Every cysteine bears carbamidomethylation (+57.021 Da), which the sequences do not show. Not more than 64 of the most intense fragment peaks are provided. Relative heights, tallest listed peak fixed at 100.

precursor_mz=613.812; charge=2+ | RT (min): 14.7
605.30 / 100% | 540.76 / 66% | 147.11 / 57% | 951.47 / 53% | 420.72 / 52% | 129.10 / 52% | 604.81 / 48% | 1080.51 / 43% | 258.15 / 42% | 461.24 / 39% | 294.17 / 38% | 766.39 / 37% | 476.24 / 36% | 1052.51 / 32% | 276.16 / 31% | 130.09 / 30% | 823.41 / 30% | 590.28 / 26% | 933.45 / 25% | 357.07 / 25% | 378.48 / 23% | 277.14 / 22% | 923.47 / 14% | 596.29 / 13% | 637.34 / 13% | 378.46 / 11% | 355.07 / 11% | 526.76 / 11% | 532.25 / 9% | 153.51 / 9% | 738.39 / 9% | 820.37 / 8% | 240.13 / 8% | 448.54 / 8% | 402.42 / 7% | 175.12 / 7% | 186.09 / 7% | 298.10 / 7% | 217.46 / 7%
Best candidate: HRLTEEGQEK
Est. probability: 99%
Modifications: none | Chemical formula: C50H83N17O19 | Backbone bonds with an ion: 7 of 9 | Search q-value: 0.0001 | Protein match: Nuclear speckle splicing regulatory protein 1 (NSRP1, Q9H0G5) | Position in protein: 500-509 | Organism: Homo sapiens | Observed mass: 1225.609 Da | Residues whose order the peaks leave open: H1-R2, T4-E5
Peaks accounted for:
m/z 129.10: y1-H2O+
m/z 130.09: y1-NH3+
m/z 147.11: y1+
m/z 186.09: int(GQ)
m/z 258.15: y2-H2O+
m/z 276.16: y2+
m/z 277.14: b2-NH3+
m/z 294.17: b2+
m/z 461.24: y4+
m/z 476.24: b8++
m/z 532.25: b9-NH3++
m/z 540.76: b9++
m/z 590.28: y5+
m/z 604.81: precursor-H2O++
m/z 605.30: precursor-NH3++
m/z 637.34: b5+
m/z 738.39: a6+
m/z 766.39: b6+
m/z 820.37: y7+
m/z 823.41: b7+
m/z 923.47: a8+
m/z 933.45: y8+
m/z 951.47: b8+
m/z 1052.51: a9+
m/z 1080.51: b9+

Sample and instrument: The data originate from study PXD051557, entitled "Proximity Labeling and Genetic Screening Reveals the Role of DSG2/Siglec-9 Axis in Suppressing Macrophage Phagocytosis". organism=Homo sapiens. Digestion was done with trypsin. Run on Q Exactive, fragmented with HCD.